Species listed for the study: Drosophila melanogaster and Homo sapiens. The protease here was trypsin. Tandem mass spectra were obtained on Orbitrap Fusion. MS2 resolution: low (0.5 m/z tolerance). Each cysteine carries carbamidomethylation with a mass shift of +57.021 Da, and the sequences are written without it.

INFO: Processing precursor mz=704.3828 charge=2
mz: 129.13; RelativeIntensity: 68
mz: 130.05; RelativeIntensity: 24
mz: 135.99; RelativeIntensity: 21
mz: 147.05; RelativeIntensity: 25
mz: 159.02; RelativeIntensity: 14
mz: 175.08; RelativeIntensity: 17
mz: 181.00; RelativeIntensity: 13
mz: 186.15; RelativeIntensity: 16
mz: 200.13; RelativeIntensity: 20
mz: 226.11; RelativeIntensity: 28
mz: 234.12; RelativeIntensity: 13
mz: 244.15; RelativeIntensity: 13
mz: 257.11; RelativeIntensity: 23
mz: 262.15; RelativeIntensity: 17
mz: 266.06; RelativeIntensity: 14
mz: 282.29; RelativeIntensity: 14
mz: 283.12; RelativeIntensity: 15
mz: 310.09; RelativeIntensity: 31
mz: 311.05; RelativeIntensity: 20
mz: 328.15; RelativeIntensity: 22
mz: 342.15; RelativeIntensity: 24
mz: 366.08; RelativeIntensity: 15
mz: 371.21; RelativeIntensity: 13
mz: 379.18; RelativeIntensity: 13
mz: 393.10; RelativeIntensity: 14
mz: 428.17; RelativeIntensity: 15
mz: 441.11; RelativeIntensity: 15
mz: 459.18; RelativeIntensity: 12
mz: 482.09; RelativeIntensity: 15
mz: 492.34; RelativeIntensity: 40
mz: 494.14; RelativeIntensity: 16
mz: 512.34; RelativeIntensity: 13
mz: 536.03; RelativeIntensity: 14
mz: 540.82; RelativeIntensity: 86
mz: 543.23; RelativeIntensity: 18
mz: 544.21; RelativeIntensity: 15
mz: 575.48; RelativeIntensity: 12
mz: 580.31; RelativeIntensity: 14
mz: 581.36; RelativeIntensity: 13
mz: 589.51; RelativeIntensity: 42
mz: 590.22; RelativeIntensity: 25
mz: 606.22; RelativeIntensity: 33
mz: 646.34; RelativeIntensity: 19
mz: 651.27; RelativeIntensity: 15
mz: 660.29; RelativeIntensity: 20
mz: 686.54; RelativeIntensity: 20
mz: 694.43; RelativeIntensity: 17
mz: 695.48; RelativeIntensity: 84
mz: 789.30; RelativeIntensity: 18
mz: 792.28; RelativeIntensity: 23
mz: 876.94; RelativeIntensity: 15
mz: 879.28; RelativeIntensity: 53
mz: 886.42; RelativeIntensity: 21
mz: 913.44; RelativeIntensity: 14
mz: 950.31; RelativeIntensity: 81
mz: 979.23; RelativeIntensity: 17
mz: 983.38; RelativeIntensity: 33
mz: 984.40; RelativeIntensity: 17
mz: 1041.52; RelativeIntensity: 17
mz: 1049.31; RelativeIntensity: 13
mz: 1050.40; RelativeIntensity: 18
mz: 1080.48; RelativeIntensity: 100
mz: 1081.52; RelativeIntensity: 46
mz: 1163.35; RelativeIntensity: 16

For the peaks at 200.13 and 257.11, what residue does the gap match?
Here the gap is 56.98, a match for glycine (G) with its residue mass of 57.02.

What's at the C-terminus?
Lysine, symbol K.

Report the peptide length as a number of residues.
15 residues in total.

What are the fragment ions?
{"y11": 1080.48, "y11++": 540.82, "precursor-H2O++": 695.48, "y1-H2O": 129.13, "y11 isotope": 1081.52, "y10++": 492.34, "y10": 983.38, "b4-H2O": 310.09, "y1": 147.05, "b3": 257.11, "b4": 328.15, "y9": 886.42, "b2": 200.13, "y8": 789.30, "y10 isotope": 984.40, "a6": 494.14, "y4-NH3": 428.17}

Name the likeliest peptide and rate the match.
1) QAGAPPPTAATLANK 0.99